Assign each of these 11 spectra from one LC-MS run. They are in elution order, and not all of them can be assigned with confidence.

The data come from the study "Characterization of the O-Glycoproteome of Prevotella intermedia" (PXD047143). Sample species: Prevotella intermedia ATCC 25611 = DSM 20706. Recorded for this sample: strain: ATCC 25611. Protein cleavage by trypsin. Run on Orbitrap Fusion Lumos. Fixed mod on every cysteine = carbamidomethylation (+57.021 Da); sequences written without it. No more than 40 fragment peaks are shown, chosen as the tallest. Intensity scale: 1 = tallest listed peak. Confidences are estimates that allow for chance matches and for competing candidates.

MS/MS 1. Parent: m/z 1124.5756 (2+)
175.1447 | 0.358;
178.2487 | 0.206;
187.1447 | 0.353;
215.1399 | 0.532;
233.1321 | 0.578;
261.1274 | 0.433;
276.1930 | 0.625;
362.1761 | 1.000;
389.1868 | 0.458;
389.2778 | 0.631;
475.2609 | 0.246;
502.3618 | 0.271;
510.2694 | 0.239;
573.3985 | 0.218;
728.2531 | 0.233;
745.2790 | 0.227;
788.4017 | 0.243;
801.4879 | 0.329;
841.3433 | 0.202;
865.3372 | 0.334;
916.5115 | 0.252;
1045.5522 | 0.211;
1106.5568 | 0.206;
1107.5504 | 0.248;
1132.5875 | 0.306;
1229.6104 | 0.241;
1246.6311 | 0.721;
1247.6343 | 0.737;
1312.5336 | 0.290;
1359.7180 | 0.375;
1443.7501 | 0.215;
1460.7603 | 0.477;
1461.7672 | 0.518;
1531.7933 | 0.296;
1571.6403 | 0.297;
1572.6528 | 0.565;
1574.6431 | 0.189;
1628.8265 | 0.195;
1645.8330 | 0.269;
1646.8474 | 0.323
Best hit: unidentified

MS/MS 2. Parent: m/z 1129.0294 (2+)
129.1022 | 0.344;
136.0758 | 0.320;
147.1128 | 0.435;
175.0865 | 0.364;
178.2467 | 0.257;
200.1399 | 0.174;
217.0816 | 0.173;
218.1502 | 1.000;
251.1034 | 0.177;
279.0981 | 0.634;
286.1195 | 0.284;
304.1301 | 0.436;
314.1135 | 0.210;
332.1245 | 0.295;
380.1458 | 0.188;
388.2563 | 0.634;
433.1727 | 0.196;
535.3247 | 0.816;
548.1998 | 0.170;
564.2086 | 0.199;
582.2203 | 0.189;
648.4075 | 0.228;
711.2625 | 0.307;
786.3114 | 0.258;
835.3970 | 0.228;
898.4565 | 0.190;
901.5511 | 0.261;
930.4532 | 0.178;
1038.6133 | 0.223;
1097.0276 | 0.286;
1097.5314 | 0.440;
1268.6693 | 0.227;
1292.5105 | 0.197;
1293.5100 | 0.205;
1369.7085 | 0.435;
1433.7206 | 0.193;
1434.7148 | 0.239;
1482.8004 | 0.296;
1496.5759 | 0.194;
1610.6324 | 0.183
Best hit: YDTW[+15.9949]ELTDDHGM[+15.9949]LIFGIAK
Reliability: 0.90
Runners-up: none close
Fragment assignments: 147.1128 -> y1 | 218.1502 -> y2 | 388.2563 -> y4 | 535.3247 -> y5 | 648.4075 -> y6 | 1433.7206 -> y13 | 279.0981 -> b2 | 380.1458 -> b3 | 582.2203 -> b4 | 711.2625 -> b5 | 1292.5105 -> b10 | 1496.5759 -> b12 | 129.1022 -> y1-H2O | 200.1399 -> y2-H2O | 901.5511 -> y9-CH4SO | 1038.6133 -> y10-CH4SO | 1268.6693 -> y12-CH4SO | 1369.7085 -> y13-CH4SO | 1482.8004 -> y14-CH4SO | 930.4532 -> y16-H2O^2 | 564.2086 -> b4-H2O | 251.1034 -> a2 | 1097.0276 -> p-CH4SO^2 | 217.0816 -> int(DT) | 286.1195 -> int(TW[+15.9949]-H2O) | 304.1301 -> int(TW[+15.9949]) | 314.1135 -> int(W[+15.9949]E-H2O) | 332.1245 -> int(W[+15.9949]E) | 433.1727 -> int(TW[+15.9949]E) | 548.1998 -> int(DTW[+15.9949]E) | 136.0758 -> Y immonium | 1097.5314 -> p-CH4SO^2 iso1 | 1293.5100 -> b10 iso1 | 1434.7148 -> y13 iso1

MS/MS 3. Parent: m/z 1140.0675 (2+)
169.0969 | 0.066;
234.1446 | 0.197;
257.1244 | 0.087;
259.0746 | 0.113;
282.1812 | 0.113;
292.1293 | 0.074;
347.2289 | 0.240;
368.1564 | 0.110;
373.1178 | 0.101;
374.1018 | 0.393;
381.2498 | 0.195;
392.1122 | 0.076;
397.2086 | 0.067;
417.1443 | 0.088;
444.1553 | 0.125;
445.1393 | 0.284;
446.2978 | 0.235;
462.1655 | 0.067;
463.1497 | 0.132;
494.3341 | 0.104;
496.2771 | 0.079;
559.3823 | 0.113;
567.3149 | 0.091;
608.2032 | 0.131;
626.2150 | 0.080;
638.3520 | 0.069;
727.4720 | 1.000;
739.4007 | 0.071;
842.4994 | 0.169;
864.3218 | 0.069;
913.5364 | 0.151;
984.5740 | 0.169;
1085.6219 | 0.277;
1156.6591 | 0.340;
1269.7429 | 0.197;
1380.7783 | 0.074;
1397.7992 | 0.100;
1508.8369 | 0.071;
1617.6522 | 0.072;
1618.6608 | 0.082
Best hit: EM[+15.9949]N[+0.9840]AYQQQLATAADPALVISK
Reliability: 0.98
Runners-up: none close
Fragment assignments: 234.1446 -> y2 | 347.2289 -> y3 | 446.2978 -> y4 | 559.3823 -> y5 | 727.4720 -> y7 | 842.4994 -> y8 | 913.5364 -> y9 | 984.5740 -> y10 | 1085.6219 -> y11 | 1156.6591 -> y12 | 1269.7429 -> y13 | 1397.7992 -> y14 | 392.1122 -> b3 | 463.1497 -> b4 | 626.2150 -> b5 | 1380.7783 -> y14-NH3 | 1508.8369 -> y15-NH3 | 259.0746 -> b2-H2O | 374.1018 -> b3-H2O | 445.1393 -> b4-H2O | 608.2032 -> b5-H2O | 864.3218 -> b7-H2O | 169.0969 -> int(PA) | 257.1244 -> int(QQ) | 282.1812 -> int(PAL) | 292.1293 -> int(YQ) | 381.2498 -> int(PALV) | 397.2086 -> int(DPAL) | 494.3341 -> int(PALVI)

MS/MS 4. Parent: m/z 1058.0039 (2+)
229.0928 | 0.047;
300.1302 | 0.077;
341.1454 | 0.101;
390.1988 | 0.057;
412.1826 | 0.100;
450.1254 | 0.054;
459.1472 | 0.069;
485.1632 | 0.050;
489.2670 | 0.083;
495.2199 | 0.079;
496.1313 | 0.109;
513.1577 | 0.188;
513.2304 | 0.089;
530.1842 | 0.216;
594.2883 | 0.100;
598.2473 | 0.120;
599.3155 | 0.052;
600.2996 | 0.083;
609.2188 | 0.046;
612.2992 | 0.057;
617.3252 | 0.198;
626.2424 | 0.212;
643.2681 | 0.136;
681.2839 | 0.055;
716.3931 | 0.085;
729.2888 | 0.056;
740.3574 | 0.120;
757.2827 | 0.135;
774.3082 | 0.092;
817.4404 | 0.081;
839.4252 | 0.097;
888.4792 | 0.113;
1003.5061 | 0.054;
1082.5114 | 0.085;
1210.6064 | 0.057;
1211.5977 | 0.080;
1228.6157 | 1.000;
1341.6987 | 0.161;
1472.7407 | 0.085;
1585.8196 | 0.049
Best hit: NDN[+0.9840]NALMIPQDATVQVQDK
Reliability: 0.55
Runners-up: NDNN[+0.9840]ALMIPQDATVQVQDK (0.30); N[+0.9840]DNNALMIPQDATVQVQDK (0.10)
The doubt is over which residue is modified.
Fragment assignments, taking the likeliest candidate: 390.1988 -> y3 | 489.2670 -> y4 | 617.3252 -> y5 | 716.3931 -> y6 | 817.4404 -> y7 | 888.4792 -> y8 | 1003.5061 -> y9 | 1228.6157 -> y11 | 1341.6987 -> y12 | 1472.7407 -> y13 | 1585.8196 -> y14 | 459.1472 -> b4 | 530.1842 -> b5 | 643.2681 -> b6 | 774.3082 -> b7 | 599.3155 -> y5-H2O | 600.2996 -> y5-NH3 | 1210.6064 -> y11-H2O | 1211.5977 -> y11-NH3 | 513.1577 -> b5-NH3 | 626.2424 -> b6-NH3 | 757.2827 -> b7-NH3 | 341.1454 -> int(PQD) | 412.1826 -> int(PQDA) | 513.2304 -> int(PQDAT) | 612.2992 -> int(PQDATV)

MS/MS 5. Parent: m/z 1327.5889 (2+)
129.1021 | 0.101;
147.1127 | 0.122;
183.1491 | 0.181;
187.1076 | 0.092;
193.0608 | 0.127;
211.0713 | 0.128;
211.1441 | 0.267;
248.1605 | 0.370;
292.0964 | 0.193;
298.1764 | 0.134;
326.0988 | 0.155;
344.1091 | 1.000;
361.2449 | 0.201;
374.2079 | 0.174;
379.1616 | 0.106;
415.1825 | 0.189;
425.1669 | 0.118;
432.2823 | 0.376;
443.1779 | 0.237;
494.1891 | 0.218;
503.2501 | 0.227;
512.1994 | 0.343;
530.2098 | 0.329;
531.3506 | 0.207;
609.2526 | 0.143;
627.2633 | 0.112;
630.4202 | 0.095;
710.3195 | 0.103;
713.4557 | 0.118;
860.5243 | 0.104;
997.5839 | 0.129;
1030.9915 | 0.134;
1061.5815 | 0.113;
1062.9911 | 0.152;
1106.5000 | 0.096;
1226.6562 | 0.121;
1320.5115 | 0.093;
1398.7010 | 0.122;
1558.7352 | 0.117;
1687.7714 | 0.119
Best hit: [+42.0106]-EGDVSPLYECGDNDHFM[+15.9949]VVALTK
Reliability: 0.80
Runners-up: other (0.20)
Fragment assignments: 147.1127 -> y1 | 248.1605 -> y2 | 361.2449 -> y3 | 432.2823 -> y4 | 531.3506 -> y5 | 630.4202 -> y6 | 1061.5815 -> y9 | 1062.9911 -> y18^2 | 1106.5000 -> y19^2 | 344.1091 -> b3 | 443.1779 -> b4 | 530.2098 -> b5 | 627.2633 -> b6 | 129.1021 -> y1-H2O | 713.4557 -> y7-CH4SO | 860.5243 -> y8-CH4SO | 997.5839 -> y9-CH4SO | 1226.6562 -> y11-CH4SO | 1398.7010 -> y13-CH4SO | 1558.7352 -> y14-CH4SO | 1687.7714 -> y15-CH4SO | 1030.9915 -> y18-CH4SO^2 | 211.0713 -> b2-H2O | 326.0988 -> b3-H2O | 425.1669 -> b4-H2O | 512.1994 -> b5-H2O | 609.2526 -> b6-H2O | 415.1825 -> a4 | 183.1491 -> int(PL-CO) | 187.1076 -> int(VS) | 211.1441 -> int(PL) | 298.1764 -> int(SPL) | 374.2079 -> int(PLY) | 503.2501 -> int(PLYE)

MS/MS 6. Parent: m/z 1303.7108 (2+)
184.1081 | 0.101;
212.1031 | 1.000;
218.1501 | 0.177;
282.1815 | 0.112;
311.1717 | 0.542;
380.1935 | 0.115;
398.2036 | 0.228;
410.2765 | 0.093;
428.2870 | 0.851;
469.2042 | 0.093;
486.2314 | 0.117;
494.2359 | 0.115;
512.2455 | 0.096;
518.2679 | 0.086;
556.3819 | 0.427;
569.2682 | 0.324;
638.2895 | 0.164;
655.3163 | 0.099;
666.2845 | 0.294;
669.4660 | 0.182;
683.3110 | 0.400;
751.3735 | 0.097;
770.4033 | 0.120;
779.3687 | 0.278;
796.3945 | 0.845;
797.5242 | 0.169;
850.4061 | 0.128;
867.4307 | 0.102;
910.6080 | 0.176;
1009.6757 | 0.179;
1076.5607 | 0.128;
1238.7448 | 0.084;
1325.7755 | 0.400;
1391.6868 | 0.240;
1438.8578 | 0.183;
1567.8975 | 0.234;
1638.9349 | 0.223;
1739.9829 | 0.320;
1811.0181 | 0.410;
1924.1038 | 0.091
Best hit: [+26.0157]-ANVSNGNIATAEISNDVLQLKPLAK
Reliability: 0.90
Runners-up: none close
Fragment assignments: 218.1501 -> y2 | 428.2870 -> y4 | 556.3819 -> y5 | 669.4660 -> y6 | 797.5242 -> y7 | 910.6080 -> y8 | 1009.6757 -> y9 | 1238.7448 -> y11 | 1325.7755 -> y12 | 1438.8578 -> y13 | 1567.8975 -> y14 | 1638.9349 -> y15 | 1739.9829 -> y16 | 1811.0181 -> y17 | 1924.1038 -> y18 | 212.1031 -> b2 | 311.1717 -> b3 | 398.2036 -> b4 | 512.2455 -> b5 | 569.2682 -> b6 | 683.3110 -> b7 | 796.3945 -> b8 | 867.4307 -> b9 | 410.2765 -> y4-H2O | 380.1935 -> b4-H2O | 494.2359 -> b5-H2O | 666.2845 -> b7-NH3 | 779.3687 -> b8-NH3 | 850.4061 -> b9-NH3 | 184.1081 -> a2 | 655.3163 -> a7 | 282.1815 -> int(PLA)

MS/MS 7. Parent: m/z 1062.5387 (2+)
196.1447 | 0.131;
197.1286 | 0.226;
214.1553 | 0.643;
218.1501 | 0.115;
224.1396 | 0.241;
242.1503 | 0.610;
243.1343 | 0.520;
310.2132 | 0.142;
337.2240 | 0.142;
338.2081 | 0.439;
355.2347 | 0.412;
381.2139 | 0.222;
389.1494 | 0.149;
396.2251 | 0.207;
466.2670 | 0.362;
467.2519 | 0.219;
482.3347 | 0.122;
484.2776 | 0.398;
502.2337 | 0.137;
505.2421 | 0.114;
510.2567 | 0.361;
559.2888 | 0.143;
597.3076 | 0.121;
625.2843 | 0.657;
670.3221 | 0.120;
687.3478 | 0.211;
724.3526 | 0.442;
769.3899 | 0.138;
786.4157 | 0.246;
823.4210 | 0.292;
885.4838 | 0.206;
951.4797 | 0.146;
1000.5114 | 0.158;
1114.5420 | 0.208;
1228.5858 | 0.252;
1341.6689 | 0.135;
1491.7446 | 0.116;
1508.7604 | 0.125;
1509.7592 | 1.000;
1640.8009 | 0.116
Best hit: QLIEMPALNYQVVN[+0.9840]EYAK
Reliability: 0.99
Runners-up: none close
Fragment assignments: 218.1501 -> y2 | 381.2139 -> y3 | 510.2567 -> y4 | 625.2843 -> y5 | 724.3526 -> y6 | 823.4210 -> y7 | 951.4797 -> y8 | 1114.5420 -> y9 | 1228.5858 -> y10 | 1341.6689 -> y11 | 1509.7592 -> y13 | 1640.8009 -> y14 | 242.1503 -> b2 | 355.2347 -> b3 | 484.2776 -> b4 | 1491.7446 -> y13-H2O | 224.1396 -> b2-H2O | 337.2240 -> b3-H2O | 338.2081 -> b3-NH3 | 466.2670 -> b4-H2O | 467.2519 -> b4-NH3 | 597.3076 -> b5-H2O | 214.1553 -> a2 | 243.1343 -> int(IE) | 396.2251 -> int(PALN) | 505.2421 -> int(NYQV) | 559.2888 -> int(PALNY) | 687.3478 -> int(PALNYQ)

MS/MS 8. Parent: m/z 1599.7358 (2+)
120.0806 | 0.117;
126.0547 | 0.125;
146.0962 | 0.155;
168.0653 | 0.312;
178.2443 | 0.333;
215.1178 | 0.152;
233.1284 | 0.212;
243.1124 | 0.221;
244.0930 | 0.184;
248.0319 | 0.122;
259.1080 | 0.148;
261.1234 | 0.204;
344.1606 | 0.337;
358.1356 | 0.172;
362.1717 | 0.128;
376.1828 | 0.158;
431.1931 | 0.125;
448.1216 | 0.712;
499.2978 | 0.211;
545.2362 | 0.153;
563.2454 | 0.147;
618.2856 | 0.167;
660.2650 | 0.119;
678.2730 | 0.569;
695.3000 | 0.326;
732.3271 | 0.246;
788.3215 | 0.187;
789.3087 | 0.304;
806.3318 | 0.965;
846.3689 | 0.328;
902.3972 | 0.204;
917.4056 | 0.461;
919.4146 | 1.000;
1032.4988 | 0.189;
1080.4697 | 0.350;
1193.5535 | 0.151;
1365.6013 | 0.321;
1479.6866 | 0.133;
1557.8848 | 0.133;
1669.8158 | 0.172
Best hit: [+26.0157]-FSTSNDQIISPASQM[+15.9949]ALGDIYANNNQNDK
Reliability: 0.90
Runners-up: none close
Fragment assignments: 376.1828 -> y3 | 618.2856 -> y5 | 732.3271 -> y6 | 846.3689 -> y7 | 917.4056 -> y8 | 1080.4697 -> y9 | 1193.5535 -> y10 | 1365.6013 -> y12 | 261.1234 -> b2 | 362.1717 -> b3 | 563.2454 -> b5 | 678.2730 -> b6 | 806.3318 -> b7 | 919.4146 -> b8 | 1032.4988 -> b9 | 243.1124 -> b2-H2O | 344.1606 -> b3-H2O | 431.1931 -> b4-H2O | 545.2362 -> b5-H2O | 660.2650 -> b6-H2O | 788.3215 -> b7-H2O | 789.3087 -> b7-NH3 | 146.0962 -> a1 | 233.1284 -> a2 | 244.0930 -> int(DQ) | 358.1356 -> int(NDQ) | 120.0806 -> F immonium

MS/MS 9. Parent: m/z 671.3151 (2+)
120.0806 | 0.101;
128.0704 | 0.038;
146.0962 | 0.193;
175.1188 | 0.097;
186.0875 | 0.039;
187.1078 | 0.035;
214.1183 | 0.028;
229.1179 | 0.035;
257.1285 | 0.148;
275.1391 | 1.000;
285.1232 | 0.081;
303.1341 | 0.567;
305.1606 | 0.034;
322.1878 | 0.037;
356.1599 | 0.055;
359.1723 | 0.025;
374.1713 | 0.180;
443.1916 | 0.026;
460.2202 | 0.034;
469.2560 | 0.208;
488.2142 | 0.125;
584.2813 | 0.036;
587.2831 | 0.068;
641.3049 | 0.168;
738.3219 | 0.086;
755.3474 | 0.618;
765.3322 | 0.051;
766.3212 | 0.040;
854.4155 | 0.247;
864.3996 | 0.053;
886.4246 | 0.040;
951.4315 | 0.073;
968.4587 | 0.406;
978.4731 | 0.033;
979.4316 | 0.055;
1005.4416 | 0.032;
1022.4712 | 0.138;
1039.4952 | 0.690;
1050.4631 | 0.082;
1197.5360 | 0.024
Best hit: [+26.0157]-EFANVNGDFFR
Reliability: 0.90
Runners-up: none close
Fragment assignments: 175.1188 -> y1 | 322.1878 -> y2 | 469.2560 -> y3 | 584.2813 -> y4 | 641.3049 -> y5 | 755.3474 -> y6 | 854.4155 -> y7 | 968.4587 -> y8 | 1039.4952 -> y9 | 303.1341 -> b2 | 374.1713 -> b3 | 488.2142 -> b4 | 587.2831 -> b5 | 305.1606 -> y2-NH3 | 738.3219 -> y6-NH3 | 951.4315 -> y8-NH3 | 1022.4712 -> y9-NH3 | 285.1232 -> b2-H2O | 356.1599 -> b3-H2O | 128.0704 -> a1 | 275.1391 -> a2 | 460.2202 -> a4 | 186.0875 -> int(AN) | 214.1183 -> int(NV) | 120.0806 -> F immonium

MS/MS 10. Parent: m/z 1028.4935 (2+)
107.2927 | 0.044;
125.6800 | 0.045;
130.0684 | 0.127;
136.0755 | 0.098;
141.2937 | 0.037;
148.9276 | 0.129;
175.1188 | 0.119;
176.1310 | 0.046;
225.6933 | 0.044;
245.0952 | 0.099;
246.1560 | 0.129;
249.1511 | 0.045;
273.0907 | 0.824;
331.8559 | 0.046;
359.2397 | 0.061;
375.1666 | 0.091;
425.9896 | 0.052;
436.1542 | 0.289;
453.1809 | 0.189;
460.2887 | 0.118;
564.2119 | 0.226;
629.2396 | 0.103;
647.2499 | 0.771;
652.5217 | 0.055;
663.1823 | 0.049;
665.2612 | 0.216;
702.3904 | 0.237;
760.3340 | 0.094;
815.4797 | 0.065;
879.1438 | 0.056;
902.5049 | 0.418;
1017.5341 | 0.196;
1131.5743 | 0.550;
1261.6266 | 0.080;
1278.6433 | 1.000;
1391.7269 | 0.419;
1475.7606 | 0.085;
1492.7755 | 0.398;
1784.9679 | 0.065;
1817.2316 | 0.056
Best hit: [+26.0157]-MDYQTLFNDSINQTLAR
Reliability: 0.85
Runners-up: other (0.15)
Fragment assignments: 175.1188 -> y1 | 246.1560 -> y2 | 359.2397 -> y3 | 460.2887 -> y4 | 702.3904 -> y6 | 815.4797 -> y7 | 902.5049 -> y8 | 1017.5341 -> y9 | 1131.5743 -> y10 | 1278.6433 -> y11 | 1391.7269 -> y12 | 1492.7755 -> y13 | 273.0907 -> b2 | 436.1542 -> b3 | 564.2119 -> b4 | 665.2612 -> b5 | 1261.6266 -> y11-NH3 | 1475.7606 -> y13-NH3 | 647.2499 -> b5-H2O | 760.3340 -> b6-H2O | 130.0684 -> a1 | 245.0952 -> a2 | 136.0755 -> Y immonium

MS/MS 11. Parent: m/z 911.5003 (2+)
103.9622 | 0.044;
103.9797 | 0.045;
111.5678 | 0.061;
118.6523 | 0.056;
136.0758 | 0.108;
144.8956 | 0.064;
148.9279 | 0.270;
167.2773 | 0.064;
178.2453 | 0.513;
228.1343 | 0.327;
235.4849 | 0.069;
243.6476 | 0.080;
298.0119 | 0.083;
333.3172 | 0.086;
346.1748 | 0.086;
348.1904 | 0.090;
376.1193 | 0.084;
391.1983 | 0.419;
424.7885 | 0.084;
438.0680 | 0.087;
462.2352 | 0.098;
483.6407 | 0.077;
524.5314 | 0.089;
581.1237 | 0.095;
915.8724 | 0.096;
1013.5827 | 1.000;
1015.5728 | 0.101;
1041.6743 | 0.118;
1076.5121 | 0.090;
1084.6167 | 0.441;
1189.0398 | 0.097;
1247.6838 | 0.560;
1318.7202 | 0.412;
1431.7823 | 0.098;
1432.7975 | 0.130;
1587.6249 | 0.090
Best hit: INYLAYAPE[+14.0157]IAAVMLR
Reliability: 0.35
Runners-up: other (0.65)
Fragment assignments: 1013.5827 -> y9 | 1084.6167 -> y10 | 1247.6838 -> y11 | 1318.7202 -> y12 | 228.1343 -> b2 | 391.1983 -> b3 | 348.1904 -> int(YLA) | 462.2352 -> int(NYLA) | 136.0758 -> Y immonium